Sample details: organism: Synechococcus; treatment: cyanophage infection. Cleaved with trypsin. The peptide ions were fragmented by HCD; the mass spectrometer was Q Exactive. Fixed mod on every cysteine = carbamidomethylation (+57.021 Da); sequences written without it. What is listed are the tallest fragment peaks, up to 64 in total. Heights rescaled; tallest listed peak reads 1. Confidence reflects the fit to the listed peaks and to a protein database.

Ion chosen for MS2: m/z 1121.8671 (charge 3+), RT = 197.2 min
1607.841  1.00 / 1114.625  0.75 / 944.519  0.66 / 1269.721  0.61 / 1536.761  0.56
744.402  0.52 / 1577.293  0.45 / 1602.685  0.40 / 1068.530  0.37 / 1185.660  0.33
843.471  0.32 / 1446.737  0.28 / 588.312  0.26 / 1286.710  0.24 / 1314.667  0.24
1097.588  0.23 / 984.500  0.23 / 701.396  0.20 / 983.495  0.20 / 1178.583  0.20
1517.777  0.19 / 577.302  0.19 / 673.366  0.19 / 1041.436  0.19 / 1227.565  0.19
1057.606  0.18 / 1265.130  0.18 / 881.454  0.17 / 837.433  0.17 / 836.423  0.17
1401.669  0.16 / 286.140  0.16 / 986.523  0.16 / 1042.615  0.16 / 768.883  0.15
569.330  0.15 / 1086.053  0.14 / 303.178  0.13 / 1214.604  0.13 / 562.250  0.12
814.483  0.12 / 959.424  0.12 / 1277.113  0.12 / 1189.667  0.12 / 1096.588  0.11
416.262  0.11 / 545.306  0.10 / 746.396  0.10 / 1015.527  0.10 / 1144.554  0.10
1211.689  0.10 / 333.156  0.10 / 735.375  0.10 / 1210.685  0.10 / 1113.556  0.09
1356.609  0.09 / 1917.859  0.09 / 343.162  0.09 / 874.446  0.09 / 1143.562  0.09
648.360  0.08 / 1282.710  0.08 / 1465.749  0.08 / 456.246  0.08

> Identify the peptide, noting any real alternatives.
ADVFEPGDHASTFGGNPFACTAGLTVAQEIQR (confidence 99%)

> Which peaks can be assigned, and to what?
286.140 (b3) | 303.178 (y2) | 416.262 (y3) | 545.306 (y4) | 562.250 (b5) | 673.366 (y5) | 744.402 (y6) | 843.471 (y7) | 881.454 (y16^2+) | 944.519 (y8) | 959.424 (b19^2+) | 1057.606 (y9) | 1097.588 (y10-17) | 1114.625 (y10) | 1185.660 (y11) | 1286.710 (y12) | 1401.669 (y27^2+) | 1446.737 (y13) | 1517.777 (y14) | 1602.685 (b16) | 1917.859 (b19)